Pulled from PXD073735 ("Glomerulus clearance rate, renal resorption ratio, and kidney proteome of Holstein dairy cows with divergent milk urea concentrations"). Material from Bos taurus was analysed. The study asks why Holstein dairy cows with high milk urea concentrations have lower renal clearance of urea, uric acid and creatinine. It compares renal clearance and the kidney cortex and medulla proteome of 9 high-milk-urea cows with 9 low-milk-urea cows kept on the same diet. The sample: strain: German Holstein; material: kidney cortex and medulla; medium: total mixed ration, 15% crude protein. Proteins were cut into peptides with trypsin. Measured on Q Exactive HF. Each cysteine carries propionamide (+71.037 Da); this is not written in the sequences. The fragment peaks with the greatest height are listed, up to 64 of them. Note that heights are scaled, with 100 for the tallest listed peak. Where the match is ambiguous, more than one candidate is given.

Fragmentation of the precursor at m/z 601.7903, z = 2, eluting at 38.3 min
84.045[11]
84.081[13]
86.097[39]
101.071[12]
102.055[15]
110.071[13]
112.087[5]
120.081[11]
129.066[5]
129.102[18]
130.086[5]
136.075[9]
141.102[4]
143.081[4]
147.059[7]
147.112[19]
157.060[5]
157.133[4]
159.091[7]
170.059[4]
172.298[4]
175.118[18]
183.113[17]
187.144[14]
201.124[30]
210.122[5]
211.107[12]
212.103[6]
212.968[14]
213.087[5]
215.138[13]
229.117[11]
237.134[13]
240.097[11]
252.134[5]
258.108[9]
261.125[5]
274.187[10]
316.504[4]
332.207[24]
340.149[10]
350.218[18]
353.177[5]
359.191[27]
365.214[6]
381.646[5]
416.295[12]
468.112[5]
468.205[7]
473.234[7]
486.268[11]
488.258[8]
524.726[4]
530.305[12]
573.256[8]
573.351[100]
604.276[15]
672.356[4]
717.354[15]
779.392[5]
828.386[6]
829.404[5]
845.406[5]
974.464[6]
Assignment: EVEQLMNPDK (99%)
Modifications: none; Share of listed intensity explained: 38%; Backbone bonds with an ion: 7 of 9; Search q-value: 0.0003; Precursor neutral mass: 1201.566 Da
Peak identities: E-H2O immonium at 84.05 | K-NH3 immonium at 84.08 | L/I immonium at 86.10 | Q immonium at 101.07 | a1+ at 102.06 | y1-H2O+ at 129.10 | y1-NH3+ at 130.09 | y1+ at 147.11 | a2+ at 201.12 | b2-H2O+ at 211.11 | b2+ at 229.12 | b3-H2O+ at 340.15 | y3+ at 359.19 | b4-H2O+ at 468.21 | y4+ at 473.23 | y5+ at 604.28 | y6+ at 717.35 | y7-NH3+ at 828.39 | y7+ at 845.41 | y8+ at 974.46